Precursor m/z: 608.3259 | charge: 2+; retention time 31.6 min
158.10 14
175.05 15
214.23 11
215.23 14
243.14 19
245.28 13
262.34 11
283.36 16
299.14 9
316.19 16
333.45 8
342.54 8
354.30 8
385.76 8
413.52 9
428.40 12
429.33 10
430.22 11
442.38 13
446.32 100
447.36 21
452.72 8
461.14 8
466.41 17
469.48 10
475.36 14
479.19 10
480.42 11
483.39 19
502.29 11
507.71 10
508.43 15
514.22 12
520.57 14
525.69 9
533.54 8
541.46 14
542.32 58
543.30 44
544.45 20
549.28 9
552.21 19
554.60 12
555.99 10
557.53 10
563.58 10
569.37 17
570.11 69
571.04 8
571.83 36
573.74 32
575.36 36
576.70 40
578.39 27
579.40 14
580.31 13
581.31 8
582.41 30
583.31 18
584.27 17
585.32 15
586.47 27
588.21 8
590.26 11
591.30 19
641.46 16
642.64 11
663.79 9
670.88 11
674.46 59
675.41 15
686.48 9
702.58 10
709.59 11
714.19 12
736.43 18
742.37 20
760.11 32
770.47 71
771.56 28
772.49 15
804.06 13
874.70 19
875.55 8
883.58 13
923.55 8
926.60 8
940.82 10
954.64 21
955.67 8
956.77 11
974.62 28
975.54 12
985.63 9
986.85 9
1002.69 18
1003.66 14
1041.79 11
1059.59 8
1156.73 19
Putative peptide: [Carbamidomethyl]-RQAEVELASR (very likely)
Chemical formula: C49H86N18O18
Calculated mass: 1214.6367 Da
Share of listed intensity explained: 31%
Cleavages seen: 7 of 9
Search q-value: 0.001
Source protein: Plectin (PLEC, Q15149)
Protein's organism: Homo sapiens
Measured neutral mass: 1214.637 Da
Fragment ions: y4 = 446.32, b6 = 770.47, y6 = 674.46, b4 = 542.32, y5 = 575.36, b6 13C = 771.56, y4 13C = 447.36, b8 = 954.64, y9 = 1002.69, y3-NH3 = 316.19, b5 = 641.46, y1 = 175.05, y6 13C = 675.41, y9 13C = 1003.66, b7 = 883.58, y2 = 262.34, b1 = 214.23, b8 13C = 955.67, a8 = 926.60

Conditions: The sample is from Homo sapiens. Sample details: strain: 38HK (HPV38 E6/E7-transformed keratinocytes); material: nuclear protein extract; extract: tandem affinity purification (IgG then calmodulin). The sample was digested using trypsin. These are CID spectra acquired on LTQ Orbitrap Elite. Expect fragment mass errors of up to 0.5 m/z.